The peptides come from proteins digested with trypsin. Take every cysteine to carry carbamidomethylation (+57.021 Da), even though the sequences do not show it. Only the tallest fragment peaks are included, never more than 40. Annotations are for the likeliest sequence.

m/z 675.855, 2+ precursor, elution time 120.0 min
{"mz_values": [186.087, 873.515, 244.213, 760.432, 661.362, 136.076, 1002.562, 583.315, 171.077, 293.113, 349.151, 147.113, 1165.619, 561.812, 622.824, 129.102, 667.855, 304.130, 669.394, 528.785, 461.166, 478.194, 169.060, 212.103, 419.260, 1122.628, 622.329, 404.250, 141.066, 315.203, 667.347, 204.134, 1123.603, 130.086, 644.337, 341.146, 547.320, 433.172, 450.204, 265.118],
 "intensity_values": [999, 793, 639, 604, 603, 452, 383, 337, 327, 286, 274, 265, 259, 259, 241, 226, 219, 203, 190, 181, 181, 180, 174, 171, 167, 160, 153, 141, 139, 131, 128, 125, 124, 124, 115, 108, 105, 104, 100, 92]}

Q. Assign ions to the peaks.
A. 129.102 (y1-18), 130.086 (y1-17), 136.076 (imm Y), 147.113 (y1), 169.060 (b2-17), 186.087 (b2), 265.118 (internal YE-28), 293.113 (internal YE), 349.151 (b3), 419.260 (y4), 461.166 (b4-17), 478.194 (b4), 547.320 (y5), 583.315 (y10^2+), 644.337 (y6-17), 661.362 (y6), 667.347 (p-17^2+), 760.432 (y7), 873.515 (y8), 1002.562 (y9), 1165.619 (y10)

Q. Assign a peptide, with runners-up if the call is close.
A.
1) ANYELVNQGSKK, 99%

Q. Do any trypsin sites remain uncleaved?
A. Yes, 1: after K11.

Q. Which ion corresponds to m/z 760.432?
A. m/z 760.432 is identified as y7, representing the last 7 residues (VNQGSKK), charge 1+.

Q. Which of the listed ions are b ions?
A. b2, b3 and b4.